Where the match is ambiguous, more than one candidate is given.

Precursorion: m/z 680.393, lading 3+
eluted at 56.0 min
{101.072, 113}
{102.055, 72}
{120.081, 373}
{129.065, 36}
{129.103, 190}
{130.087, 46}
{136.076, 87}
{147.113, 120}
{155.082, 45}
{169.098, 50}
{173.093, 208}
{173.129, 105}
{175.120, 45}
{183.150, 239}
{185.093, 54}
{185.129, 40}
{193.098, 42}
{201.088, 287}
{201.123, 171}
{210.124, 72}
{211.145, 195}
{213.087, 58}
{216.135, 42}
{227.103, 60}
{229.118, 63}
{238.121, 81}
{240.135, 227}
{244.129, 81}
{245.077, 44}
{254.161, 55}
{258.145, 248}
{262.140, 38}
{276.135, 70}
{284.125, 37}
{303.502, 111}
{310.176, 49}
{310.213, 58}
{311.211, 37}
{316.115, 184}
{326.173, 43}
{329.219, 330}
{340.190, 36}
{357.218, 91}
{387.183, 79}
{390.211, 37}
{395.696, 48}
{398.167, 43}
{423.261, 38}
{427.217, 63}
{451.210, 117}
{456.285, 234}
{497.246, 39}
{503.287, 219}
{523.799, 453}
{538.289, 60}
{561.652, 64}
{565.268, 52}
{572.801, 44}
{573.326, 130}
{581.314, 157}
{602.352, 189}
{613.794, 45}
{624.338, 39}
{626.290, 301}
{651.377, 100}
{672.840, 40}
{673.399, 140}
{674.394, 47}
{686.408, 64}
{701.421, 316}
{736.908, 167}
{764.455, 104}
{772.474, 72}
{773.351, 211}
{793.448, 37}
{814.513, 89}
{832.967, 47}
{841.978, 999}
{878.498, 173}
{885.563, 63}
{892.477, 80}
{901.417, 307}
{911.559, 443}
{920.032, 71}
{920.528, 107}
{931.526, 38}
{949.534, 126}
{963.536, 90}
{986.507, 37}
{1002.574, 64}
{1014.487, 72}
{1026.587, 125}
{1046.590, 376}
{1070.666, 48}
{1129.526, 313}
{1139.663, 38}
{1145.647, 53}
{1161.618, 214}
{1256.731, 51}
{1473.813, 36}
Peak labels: 175.120 = y1, 390.211 = y3, 503.287 = y4, 673.399 = y6, 772.474 = y7, 885.563 = y8, 1070.666 = y10, 1256.731 = y12, 736.908 = y14++, 793.448 = y15++, 841.978 = y16++, 920.032 = y18++, 963.536 = y19++, 201.123 = b2, 258.145 = b3, 357.218 = b4, 832.967 = y16-H2O++, 240.135 = b3-H2O, 173.129 = a2, 329.219 = a4, 674.394 = precursor-H2O+++, 244.129 = internal SGV, 310.213 = internal VPI, 427.217 = internal PITN(+0.98), 102.055 = imm(E), 920.528 = y18++ isotope
Top hit: ISGVPITN(+0.98)EGGKLVGILTNR (0.95)
Monoisotopic mass: 2038.1423 Da
Share of listed intensity explained: 30%
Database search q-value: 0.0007
Source protein: Inosine-5'-monophosphate dehydrogenase (guaB, A0ABT6TR57)
Location: 120-139
Precursor neutral mass: 2038.157 Da
Residues whose order the peaks leave open: T7-N8, E9-G10, G11-K12, G15-I16, T18-N19

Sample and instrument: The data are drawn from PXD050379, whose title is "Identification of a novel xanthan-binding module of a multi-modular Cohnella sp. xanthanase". The origin of the sample is Cohnella sp. Sample conditions: strain: 56 VKM B-36720; genome: JAZDQE000000000; material: culture supernatant (secretome); extract: in-gel tryptic digest. Proteins were cut into peptides with trypsin. For these measurements the instrument was Q Exactive HF and fragmentation was done by HCD.